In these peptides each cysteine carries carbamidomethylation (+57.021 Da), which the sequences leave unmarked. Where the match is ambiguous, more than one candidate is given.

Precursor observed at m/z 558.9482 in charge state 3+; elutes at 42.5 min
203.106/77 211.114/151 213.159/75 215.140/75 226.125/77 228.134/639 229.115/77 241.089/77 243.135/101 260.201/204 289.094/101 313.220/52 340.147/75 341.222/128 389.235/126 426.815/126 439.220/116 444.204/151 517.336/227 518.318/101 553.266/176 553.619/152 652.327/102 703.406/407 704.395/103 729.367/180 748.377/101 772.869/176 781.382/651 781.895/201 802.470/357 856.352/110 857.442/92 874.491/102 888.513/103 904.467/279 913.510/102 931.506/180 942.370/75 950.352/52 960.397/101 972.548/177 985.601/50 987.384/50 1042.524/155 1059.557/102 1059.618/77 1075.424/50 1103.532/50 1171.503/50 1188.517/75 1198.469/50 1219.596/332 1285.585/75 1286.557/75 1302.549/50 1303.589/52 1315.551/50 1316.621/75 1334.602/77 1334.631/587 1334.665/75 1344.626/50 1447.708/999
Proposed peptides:
- LNLDCQEVADKEIK (confidence 99%)
Chemical formula: C70H119N19O26S
Mass error: -4.0 ppm
Cleavages seen: 11 of 13
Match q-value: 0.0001
Stretches of unproven order: A9-D10, I13-K14
Fragment assignments:
203.106/77 [unknown] 211.114/151 [unknown] 213.159/75 [unknown] 215.140/75 [internal EI-28] 226.125/77 [unknown] 228.134/639 [b2] 229.115/77 [unknown] 241.089/77 [unknown] 243.135/101 [internal EI] 260.201/204 [y2] 289.094/101 [unknown] 313.220/52 [a3] 340.147/75 [unknown] 341.222/128 [b3] 389.235/126 [y3] 426.815/126 [unknown] 439.220/116 [b4-17] 444.204/151 [unknown] 517.336/227 [y4] 518.318/101 [unknown] 553.266/176 [precursor-17^3] 553.619/152 [unknown] 652.327/102 [unknown] 703.406/407 [y6] 704.395/103 [unknown] 729.367/180 [unknown] 748.377/101 [unknown] 772.869/176 [y13-17^2] 781.382/651 [y13^2] 781.895/201 [unknown] 802.470/357 [y7] 856.352/110 [b7-17] 857.442/92 [unknown] 874.491/102 [unknown] 888.513/103 [unknown] 904.467/279 [unknown] 913.510/102 [y8-18] 931.506/180 [y8] 942.370/75 [unknown] 950.352/52 [unknown] 960.397/101 [unknown] 972.548/177 [unknown] 985.601/50 [unknown] 987.384/50 [unknown] 1042.524/155 [y9-17] 1059.557/102 [y9] 1059.618/77 [unknown] 1075.424/50 [unknown] 1103.532/50 [unknown] 1171.503/50 [unknown] 1188.517/75 [unknown] 1198.469/50 [unknown] 1219.596/332 [y10] 1285.585/75 [unknown] 1286.557/75 [unknown] 1302.549/50 [unknown] 1303.589/52 [unknown] 1315.551/50 [unknown] 1316.621/75 [y11-18] 1334.602/77 [unknown] 1334.631/587 [y11] 1334.665/75 [unknown] 1344.626/50 [unknown] 1447.708/999 [y12]

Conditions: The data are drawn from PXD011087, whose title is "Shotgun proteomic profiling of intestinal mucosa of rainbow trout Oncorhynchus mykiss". Source species: Oncorhynchus mykiss. Recorded for this sample: material: posterior intestinal mucosa; treatment: mock exposure (sterile tryptic soya broth); time: 3 days post exposure; extract: FASP tryptic digest. Protease: trypsin. Spectra from TripleTOF 5600.